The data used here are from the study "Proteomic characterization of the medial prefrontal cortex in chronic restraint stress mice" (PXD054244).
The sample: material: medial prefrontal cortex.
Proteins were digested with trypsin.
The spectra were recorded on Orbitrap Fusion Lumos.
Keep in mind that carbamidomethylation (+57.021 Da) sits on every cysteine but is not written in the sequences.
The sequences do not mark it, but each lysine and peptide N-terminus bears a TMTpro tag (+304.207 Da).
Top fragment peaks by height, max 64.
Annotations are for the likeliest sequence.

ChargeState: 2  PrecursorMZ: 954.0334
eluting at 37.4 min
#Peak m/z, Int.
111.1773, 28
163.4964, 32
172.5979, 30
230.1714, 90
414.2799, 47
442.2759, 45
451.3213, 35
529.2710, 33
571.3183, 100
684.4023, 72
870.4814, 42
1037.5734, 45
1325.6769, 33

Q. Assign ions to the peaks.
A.
451.3213 y_1 +K
1037.5734 y_6
442.2759 b_1 +H
571.3183 b_2 +E
684.4023 b_3 +L
870.4814 b_4 +W
414.2799 a_1

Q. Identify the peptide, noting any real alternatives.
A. HELWQEELSK, probability 99%

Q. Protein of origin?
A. Kinesin-associated protein 3 (Kifap3, P70188), residues 234 to 243.

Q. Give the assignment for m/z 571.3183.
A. The m/z 571.3183 peak is b_2, meaning the first 2 residues (HE), charge 1+.

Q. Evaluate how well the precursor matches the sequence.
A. By calculation the m/z is 954.0296, which means an error of +4.0 ppm.

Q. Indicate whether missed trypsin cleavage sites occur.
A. No site was missed.